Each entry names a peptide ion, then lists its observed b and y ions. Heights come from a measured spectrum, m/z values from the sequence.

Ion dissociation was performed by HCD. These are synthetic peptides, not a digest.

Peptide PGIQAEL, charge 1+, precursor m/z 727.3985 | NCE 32
132.102 (0.03) (y1)
155.081 (0.67) (b2)
261.145 (0.04) (y2)
268.166 (0.64) (b3)
332.182 (0.03) (y3)
396.224 (1.00) (b4)
460.240 (0.11) (y4)
467.261 (0.54) (b5)
573.324 (0.02) (y5)
596.304 (0.43) (b6)

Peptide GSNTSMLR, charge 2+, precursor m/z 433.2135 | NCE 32
145.061 (0.30) (b2)
175.119 (0.44) (y1)
259.104 (0.03) (b3)
288.203 (0.24) (y2)
304.165 (0.02) (y5^2)
360.151 (0.05) (b4)
419.243 (0.45) (y3)
506.276 (1.00) (y4)
607.323 (0.69) (y5)
721.366 (0.43) (y6)

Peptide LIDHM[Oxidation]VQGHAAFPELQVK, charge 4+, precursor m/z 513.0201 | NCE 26
147.113 (0.11) (y1)
227.175 (0.11) (b2)
244.166 (0.06) (y4^2)
246.181 (0.11) (y2)
357.213 (0.67) (y6^2)
397.198 (0.11) (b11^3)
487.324 (0.39) (y4)
524.256 (0.17) (b9^2)
559.774 (0.33) (b10^2)
569.959 (0.06) (y15^3)
595.293 (0.94) (b11^2)
608.302 (0.44) (y16^3)
616.366 (0.22) (y5)
645.996 (0.33) (y17^3)
668.827 (1.00) (b12^2)
712.388 (0.06) (y13^2)
713.419 (0.50) (y6)
781.875 (0.11) (b14^2)
860.488 (0.06) (y7)
931.525 (0.06) (y8)